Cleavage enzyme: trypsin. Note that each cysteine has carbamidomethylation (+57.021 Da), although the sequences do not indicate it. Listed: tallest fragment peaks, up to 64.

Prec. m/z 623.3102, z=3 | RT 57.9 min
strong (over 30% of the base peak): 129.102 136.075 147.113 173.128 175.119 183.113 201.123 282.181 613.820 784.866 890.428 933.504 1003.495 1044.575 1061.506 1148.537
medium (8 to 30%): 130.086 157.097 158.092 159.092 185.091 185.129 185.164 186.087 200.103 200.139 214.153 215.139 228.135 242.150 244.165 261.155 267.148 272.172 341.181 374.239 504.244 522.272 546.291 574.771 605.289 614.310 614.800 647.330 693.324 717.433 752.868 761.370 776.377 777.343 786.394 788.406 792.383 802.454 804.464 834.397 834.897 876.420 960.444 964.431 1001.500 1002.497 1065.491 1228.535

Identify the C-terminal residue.
Lysine, K.

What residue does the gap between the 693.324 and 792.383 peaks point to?
Measured gap 99.059 versus residue mass 99.068: a match to valine (V).

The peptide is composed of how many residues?
17 amino acid residues.

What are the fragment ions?
147.113: y1 +K; 261.155: y2 +N; 374.239: y3 +L; 546.291: y5 +GD; 693.324: y6 +M[Oxidation]; 792.383: y7 +V; 964.431: y9 +GD; 1065.491: y10 +T; 1228.535: y11 +Y; 784.866: y14^2 +PDK; 834.397: y15^2 +V; 201.123: b2 +VT; 129.102: y1-H2O; 130.086: y1-NH3; 752.868: y14-CH4SO^2; 876.420: y16-NH3^2; 183.113: b2-H2O; 282.181: b3-H2O; 786.394: b7-NH3; 173.128: a2; 341.181: internal-PDK; 504.244: internal-PDKY; 605.289: internal-PDKYT; 136.075: imm(Y); 834.897: y15^2 iso1

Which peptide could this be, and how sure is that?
{"VTVPDKYTGDVM[Oxidation]GDLNK": 0.99}

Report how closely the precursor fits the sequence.
The calculated m/z is 623.3084, so the error is +2.9 ppm.